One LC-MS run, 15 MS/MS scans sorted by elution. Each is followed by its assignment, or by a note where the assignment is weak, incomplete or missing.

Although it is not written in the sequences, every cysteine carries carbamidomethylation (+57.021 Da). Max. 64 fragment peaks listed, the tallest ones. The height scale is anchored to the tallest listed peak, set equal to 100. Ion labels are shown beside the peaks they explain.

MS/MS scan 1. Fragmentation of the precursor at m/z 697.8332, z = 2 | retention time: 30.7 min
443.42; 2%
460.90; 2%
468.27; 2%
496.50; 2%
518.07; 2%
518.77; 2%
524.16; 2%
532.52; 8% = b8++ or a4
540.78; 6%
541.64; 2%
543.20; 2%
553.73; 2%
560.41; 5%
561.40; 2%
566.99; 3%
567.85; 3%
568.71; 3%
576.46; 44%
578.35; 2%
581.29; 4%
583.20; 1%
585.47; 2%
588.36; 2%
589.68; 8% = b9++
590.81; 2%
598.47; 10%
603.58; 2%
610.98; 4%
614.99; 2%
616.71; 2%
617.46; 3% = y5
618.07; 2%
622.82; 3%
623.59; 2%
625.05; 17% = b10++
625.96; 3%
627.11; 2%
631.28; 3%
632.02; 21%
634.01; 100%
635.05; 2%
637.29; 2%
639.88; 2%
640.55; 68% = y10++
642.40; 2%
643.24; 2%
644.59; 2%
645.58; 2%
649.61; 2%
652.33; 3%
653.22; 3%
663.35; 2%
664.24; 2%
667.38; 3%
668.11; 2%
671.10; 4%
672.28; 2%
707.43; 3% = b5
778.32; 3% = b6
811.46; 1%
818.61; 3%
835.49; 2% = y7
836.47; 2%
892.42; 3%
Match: DCQRFARENAK (confident, 98%)
Modifications: only the fixed ones | Matched intensity: 27% | Cleavages seen: 6 of 10

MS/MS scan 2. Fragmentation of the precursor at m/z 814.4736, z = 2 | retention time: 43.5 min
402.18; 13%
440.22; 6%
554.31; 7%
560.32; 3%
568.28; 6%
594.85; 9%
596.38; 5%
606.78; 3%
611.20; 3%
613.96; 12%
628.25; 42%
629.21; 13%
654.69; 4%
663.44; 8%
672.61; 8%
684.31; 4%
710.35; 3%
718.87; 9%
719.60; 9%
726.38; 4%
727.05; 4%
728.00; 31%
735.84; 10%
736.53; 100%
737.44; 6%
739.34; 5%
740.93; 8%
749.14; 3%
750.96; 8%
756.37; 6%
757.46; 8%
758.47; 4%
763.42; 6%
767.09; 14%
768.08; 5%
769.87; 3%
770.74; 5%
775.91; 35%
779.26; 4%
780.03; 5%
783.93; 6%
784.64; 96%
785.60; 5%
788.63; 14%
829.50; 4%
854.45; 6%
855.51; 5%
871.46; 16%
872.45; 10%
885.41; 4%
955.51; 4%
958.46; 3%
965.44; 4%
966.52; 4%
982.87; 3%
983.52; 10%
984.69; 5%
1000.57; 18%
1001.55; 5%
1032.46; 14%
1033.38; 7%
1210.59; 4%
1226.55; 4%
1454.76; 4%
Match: no confident match

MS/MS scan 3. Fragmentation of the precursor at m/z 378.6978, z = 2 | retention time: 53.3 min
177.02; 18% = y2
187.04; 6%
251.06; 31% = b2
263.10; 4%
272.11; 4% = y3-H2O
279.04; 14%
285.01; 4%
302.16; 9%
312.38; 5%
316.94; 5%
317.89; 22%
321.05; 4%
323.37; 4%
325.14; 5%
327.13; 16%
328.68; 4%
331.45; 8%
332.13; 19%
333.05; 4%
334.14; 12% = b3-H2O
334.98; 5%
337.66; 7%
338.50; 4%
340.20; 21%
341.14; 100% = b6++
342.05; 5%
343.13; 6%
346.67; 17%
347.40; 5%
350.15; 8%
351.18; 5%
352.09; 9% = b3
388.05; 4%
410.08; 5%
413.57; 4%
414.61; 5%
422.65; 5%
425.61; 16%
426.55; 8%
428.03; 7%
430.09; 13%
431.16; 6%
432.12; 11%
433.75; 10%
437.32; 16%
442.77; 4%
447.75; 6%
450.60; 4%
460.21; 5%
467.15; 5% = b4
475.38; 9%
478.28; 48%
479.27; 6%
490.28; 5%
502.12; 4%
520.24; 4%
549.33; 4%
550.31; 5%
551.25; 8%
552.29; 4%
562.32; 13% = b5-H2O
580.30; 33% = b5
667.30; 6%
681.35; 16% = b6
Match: HITDLTG (leaning, 75%); alternatively something unlisted (doubtful, 25%)

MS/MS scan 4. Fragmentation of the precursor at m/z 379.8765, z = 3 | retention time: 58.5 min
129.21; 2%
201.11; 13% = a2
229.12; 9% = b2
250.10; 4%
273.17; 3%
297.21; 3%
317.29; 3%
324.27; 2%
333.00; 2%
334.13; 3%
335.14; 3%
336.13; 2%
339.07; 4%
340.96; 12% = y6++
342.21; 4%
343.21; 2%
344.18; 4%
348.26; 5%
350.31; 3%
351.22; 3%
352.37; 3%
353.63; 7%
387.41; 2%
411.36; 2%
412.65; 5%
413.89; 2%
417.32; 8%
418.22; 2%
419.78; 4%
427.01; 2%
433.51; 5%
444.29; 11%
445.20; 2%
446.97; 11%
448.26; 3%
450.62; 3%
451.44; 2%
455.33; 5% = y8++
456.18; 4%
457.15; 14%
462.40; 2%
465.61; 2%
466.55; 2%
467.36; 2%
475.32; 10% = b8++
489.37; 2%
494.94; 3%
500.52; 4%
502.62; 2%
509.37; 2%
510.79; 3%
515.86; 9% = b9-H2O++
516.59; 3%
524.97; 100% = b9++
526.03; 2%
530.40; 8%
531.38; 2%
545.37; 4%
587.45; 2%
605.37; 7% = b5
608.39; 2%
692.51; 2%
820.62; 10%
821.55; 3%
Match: DLKTFKTDVA (fairly confident, 95%)
Modifications: none | Matched intensity: 45% | Cleavages seen: 5 of 9

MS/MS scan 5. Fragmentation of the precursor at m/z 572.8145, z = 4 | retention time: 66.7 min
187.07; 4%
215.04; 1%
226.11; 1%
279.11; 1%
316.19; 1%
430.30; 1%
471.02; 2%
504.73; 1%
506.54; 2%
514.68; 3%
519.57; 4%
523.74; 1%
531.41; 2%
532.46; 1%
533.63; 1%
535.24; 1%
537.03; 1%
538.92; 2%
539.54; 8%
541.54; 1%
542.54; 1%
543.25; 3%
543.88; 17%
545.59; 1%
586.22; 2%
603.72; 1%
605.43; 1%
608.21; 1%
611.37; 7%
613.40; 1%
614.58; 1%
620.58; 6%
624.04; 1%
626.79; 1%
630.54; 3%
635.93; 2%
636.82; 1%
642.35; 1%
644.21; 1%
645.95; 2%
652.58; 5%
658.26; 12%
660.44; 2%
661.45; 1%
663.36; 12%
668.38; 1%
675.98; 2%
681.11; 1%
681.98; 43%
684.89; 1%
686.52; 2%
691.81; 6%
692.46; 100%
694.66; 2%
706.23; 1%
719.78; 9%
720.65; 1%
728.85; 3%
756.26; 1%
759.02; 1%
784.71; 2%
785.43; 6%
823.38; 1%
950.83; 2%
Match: no reliable match

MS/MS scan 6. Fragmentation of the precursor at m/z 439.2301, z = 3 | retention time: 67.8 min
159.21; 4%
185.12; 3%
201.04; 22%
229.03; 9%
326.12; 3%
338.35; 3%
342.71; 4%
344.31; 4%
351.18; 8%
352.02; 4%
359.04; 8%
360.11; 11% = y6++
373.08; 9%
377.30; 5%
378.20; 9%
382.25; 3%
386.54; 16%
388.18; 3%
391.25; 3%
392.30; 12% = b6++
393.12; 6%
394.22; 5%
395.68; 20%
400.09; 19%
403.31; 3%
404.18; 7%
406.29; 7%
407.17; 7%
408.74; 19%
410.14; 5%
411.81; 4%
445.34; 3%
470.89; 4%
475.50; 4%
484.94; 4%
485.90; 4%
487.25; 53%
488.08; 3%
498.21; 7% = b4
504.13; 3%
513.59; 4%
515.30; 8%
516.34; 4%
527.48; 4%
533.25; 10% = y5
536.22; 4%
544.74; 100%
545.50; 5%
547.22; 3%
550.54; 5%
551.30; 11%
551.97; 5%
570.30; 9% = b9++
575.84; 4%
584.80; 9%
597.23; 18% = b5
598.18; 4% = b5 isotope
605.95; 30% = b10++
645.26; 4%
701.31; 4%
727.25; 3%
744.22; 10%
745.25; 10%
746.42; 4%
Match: DRPEVWSRLAS (confident, 99%)
Modifications: none | Matched intensity: 17% | Cleavages seen: 5 of 10

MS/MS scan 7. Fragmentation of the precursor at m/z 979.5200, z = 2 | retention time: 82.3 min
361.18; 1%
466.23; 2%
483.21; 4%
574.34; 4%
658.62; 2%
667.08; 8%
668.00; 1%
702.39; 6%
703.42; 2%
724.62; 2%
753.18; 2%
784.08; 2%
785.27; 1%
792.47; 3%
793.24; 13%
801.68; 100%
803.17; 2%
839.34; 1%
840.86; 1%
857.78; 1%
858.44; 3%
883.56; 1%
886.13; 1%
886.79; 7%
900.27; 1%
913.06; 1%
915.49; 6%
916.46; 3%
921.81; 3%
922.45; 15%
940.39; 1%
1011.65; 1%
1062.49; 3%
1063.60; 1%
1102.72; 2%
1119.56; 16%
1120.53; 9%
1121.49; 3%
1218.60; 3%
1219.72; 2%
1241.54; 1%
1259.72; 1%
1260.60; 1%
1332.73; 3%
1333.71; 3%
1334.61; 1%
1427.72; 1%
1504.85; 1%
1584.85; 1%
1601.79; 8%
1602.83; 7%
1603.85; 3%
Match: no reliable match

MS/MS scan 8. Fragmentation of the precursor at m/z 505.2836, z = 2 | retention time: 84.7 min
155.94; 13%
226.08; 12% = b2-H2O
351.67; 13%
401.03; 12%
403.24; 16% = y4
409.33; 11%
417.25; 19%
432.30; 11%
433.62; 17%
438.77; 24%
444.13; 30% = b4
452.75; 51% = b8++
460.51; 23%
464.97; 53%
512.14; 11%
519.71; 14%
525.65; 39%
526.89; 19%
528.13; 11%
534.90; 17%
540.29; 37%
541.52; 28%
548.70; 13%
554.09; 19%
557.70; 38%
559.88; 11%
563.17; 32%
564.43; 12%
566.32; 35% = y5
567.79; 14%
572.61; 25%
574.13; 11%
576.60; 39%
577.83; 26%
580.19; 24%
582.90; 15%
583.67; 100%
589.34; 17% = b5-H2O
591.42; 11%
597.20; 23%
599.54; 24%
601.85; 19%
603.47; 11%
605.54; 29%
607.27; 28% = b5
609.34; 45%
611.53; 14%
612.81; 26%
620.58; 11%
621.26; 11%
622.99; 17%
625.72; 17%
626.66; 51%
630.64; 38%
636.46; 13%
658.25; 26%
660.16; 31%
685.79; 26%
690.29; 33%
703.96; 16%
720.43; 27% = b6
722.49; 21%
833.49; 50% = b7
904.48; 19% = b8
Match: DKSIYLLAS (fairly confident, 90%)
Modifications: none | Matched intensity: 18% | Cleavages seen: 5 of 8

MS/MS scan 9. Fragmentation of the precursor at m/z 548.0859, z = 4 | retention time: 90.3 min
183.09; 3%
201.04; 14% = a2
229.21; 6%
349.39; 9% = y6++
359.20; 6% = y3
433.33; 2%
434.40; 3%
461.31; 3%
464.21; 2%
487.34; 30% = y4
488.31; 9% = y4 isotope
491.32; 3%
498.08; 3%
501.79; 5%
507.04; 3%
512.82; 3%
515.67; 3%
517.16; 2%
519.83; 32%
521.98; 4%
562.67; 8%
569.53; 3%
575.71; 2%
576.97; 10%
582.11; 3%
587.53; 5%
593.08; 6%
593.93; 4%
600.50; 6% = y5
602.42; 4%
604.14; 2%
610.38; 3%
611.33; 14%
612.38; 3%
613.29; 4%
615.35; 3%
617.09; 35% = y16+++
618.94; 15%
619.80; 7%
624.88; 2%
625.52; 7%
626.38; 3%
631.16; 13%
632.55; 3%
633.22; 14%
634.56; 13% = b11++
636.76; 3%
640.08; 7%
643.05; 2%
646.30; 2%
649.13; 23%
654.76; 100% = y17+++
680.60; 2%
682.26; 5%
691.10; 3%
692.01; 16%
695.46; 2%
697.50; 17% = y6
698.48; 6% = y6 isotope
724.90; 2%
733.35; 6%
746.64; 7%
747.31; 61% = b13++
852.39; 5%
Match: DLLAQISRRLTPQPIKIRA (confident, 98%)
Modifications: none | Matched intensity: 51% | Cleavages seen: 7 of 18

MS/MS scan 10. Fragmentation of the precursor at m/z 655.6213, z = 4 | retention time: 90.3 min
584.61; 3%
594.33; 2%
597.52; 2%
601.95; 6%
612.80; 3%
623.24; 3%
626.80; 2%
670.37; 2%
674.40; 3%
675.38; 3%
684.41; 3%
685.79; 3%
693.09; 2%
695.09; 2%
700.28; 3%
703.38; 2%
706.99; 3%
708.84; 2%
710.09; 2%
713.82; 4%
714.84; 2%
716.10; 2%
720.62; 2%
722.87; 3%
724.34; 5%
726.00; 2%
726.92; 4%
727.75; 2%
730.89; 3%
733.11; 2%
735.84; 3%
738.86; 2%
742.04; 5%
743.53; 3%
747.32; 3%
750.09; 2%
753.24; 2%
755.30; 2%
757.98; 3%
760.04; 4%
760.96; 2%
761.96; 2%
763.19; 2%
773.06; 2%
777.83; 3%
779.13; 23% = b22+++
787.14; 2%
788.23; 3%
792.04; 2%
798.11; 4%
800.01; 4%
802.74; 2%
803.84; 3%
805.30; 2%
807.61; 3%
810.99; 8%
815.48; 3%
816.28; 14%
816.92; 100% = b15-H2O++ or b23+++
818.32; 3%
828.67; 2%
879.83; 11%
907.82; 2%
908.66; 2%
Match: DKKPAAINWIDGRGKSVIAEAIIPG (fairly confident, 95%)
Modifications: none | Matched intensity: 39% | Cleavages seen: 1 of 24

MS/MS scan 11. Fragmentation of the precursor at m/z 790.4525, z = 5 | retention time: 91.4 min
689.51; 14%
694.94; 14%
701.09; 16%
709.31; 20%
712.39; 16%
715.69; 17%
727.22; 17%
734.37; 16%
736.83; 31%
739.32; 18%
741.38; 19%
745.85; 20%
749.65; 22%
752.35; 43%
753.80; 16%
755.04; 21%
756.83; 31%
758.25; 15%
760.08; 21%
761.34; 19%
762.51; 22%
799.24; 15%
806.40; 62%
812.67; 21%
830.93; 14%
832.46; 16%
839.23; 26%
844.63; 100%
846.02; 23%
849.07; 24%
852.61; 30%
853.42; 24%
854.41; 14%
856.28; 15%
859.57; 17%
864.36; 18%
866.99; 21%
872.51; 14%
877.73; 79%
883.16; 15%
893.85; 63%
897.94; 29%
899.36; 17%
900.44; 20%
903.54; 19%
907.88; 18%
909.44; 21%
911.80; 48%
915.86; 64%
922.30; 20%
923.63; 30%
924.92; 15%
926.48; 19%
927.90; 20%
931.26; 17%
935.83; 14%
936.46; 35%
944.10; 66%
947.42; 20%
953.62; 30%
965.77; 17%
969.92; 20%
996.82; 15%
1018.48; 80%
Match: no confident match

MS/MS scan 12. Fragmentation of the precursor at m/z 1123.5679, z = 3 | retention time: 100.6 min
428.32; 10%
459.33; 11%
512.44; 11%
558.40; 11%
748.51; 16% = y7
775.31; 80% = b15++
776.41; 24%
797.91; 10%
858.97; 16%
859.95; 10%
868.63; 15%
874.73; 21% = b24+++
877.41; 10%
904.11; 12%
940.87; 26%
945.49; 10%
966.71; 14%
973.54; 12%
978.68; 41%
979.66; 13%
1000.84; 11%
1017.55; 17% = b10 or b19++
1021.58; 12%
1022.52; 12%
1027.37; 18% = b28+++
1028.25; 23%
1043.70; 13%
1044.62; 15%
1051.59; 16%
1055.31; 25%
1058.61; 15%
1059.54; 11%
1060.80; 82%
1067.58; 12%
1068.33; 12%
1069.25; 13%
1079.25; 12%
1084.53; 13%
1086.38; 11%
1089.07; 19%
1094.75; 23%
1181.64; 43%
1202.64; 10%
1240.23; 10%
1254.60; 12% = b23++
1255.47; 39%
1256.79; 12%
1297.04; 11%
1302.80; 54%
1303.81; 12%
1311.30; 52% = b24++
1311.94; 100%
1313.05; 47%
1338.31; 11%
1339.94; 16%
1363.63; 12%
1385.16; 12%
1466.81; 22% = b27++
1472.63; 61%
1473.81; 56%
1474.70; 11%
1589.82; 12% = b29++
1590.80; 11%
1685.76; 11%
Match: DEAGSKNVESMMAKAKKNNVEVFLPVDFVTA (tentative, 60%); alternatively something unlisted (tentative, 40%)

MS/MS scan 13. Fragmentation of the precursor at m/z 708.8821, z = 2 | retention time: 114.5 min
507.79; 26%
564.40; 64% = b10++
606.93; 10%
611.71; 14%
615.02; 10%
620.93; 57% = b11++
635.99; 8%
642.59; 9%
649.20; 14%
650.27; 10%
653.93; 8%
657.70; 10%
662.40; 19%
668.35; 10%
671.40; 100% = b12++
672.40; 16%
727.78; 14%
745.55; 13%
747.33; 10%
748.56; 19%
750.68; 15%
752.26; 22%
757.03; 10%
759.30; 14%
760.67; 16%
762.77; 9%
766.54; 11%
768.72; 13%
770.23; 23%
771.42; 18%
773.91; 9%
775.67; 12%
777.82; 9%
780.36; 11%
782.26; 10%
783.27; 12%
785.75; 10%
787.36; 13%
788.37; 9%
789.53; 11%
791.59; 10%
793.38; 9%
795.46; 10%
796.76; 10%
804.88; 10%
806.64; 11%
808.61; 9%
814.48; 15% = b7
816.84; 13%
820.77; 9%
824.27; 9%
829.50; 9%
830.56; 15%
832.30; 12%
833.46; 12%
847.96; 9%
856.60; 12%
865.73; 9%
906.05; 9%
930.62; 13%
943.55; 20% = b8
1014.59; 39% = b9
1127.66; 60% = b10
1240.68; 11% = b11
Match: DLEKNITEALLTG (fairly confident, 85%); alternatively something unlisted (doubtful, 15%)
Modifications: none | Matched intensity: 35% | Cleavages seen: 6 of 12

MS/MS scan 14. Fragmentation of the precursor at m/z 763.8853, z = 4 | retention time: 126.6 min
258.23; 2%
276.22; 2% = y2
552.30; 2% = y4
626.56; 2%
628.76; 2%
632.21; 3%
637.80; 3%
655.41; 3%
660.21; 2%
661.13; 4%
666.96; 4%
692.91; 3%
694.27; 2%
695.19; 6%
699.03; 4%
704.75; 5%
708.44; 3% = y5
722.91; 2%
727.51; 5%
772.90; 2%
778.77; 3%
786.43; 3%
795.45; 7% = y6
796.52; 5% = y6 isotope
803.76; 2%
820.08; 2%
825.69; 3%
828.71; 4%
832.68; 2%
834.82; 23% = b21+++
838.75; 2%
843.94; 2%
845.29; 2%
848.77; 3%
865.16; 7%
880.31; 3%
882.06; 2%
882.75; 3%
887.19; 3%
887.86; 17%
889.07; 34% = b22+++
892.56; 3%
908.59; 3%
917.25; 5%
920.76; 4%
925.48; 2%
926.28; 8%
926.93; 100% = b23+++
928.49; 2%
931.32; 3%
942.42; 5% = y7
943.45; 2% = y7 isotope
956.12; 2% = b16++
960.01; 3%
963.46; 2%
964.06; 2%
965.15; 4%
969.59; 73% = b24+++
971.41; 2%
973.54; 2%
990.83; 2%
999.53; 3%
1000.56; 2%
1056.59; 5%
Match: DPLAKKAFQKEMDNFFSLFSRYLQE (confident, 99%)
Modifications: none | Matched intensity: 60% | Cleavages seen: 8 of 24

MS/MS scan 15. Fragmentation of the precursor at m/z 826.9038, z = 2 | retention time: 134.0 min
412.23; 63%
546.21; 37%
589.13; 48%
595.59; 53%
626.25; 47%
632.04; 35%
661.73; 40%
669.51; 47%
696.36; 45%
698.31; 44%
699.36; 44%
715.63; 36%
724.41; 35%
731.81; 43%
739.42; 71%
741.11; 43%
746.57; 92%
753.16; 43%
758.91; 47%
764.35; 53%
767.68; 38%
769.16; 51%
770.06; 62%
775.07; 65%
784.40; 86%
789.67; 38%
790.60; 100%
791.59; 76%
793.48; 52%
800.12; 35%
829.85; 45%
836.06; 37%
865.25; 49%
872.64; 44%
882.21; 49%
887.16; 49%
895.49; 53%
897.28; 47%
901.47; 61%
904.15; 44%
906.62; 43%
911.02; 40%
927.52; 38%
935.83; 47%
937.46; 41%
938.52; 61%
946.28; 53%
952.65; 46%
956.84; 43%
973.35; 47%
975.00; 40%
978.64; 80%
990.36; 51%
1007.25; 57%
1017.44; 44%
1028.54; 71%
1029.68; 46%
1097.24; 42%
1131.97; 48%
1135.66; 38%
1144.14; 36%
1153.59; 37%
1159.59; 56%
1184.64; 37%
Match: unidentified

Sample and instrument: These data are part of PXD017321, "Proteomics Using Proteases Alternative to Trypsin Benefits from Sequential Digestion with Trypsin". Biological source: Schizosaccharomyces pombe OY26. The study compares proteases alternative to trypsin (elastase, AspN, GluC, chymotrypsin, proteinase K), alone or in sequential digestion with trypsin, for protein identification and sequence coverage in fission yeast whole cell lysates. The runs deposited here are replicate digests of one lysate with AspN or GluC. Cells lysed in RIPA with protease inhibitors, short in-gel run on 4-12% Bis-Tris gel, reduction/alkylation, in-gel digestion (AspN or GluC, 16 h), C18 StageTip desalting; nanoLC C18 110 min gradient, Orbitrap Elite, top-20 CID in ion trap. Experimental condition: strain: oy26; material: whole cell lysate; extract: in-gel digest with AspN. Peptides were generated by digestion with Asp-N. Peptides were fragmented with CID and the spectra were recorded on LTQ Orbitrap Elite. Expect fragment mass errors of up to 0.5 m/z.